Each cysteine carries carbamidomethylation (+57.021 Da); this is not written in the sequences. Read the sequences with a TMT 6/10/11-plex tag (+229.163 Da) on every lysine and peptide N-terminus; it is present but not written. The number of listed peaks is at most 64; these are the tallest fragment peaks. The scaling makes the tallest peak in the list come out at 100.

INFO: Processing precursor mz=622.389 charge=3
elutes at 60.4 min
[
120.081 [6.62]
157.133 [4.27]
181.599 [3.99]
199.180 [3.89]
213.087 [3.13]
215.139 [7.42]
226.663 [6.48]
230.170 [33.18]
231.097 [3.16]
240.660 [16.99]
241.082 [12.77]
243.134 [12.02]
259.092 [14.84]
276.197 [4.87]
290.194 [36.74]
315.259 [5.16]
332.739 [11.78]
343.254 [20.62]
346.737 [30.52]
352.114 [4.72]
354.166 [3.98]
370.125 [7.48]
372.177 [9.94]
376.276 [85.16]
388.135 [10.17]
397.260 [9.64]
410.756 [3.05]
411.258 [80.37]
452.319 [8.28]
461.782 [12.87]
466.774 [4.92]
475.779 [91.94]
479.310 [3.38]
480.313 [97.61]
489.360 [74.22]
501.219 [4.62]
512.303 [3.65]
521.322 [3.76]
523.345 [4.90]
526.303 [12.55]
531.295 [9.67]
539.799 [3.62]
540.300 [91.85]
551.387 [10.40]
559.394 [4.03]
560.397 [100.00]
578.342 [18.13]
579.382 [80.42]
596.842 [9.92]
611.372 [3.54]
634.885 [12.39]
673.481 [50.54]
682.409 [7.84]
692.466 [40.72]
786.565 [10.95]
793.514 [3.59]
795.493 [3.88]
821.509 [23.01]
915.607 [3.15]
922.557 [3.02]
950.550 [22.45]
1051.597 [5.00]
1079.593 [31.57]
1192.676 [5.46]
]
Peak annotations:
376.276 → y1 +K
489.360 → y2 +L
560.397 → y3 +A
673.481 → y4 +L
786.565 → y5 +L
915.607 → y6 +E
343.254 → b1 +L
480.313 → b2 +H
240.660 → b2^2
579.382 → b3 +V
290.194 → b3^2
692.466 → b4 +L
346.737 → b4^2
821.509 → b5 +E
411.258 → b5^2
950.550 → b6 +E
475.779 → b6^2
1079.593 → b7 +E
540.300 → b7^2
1192.676 → b8 +L
596.842 → b8^2
578.342 → y8-18^2
634.885 → y9-18^2
466.774 → b6-18^2
531.295 → b7-18^2
315.259 → a1
452.319 → a2
551.387 → a3
793.514 → a5
922.557 → a6
1051.597 → a7
215.139 → internal-LE-28
231.097 → internal-EE-28
241.082 → internal-EE-18
243.134 → internal-LE
259.092 → internal-EE
354.166 → internal-LEE-18
370.125 → internal-EEE-18
372.177 → internal-LEE
388.135 → internal-EEE
501.219 → internal-LEEE
230.170 → cleaved tag
Best match: LHVLEEELLALK
Posterior probability: 0.99
Mods: only the fixed ones; Elemental formula: C81[13C]8H151N17[15N]2O23; Share of listed intensity explained: 90%; Cleavages seen: 11 of 11; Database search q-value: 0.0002; Protein match: 3-hydroxyisobutyryl-CoA hydrolase, mitochondrial (Hibch, Q5XIE6); Neutral mass: 1864.145 Da; Order not shown by the fragments: none

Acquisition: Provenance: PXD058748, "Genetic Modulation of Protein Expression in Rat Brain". The sample material stems from Rattus norvegicus. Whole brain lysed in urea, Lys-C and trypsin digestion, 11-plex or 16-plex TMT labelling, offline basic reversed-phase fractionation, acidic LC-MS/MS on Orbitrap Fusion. Protein cleavage by trypsin. Data were collected with HCD fragmentation on Orbitrap Fusion.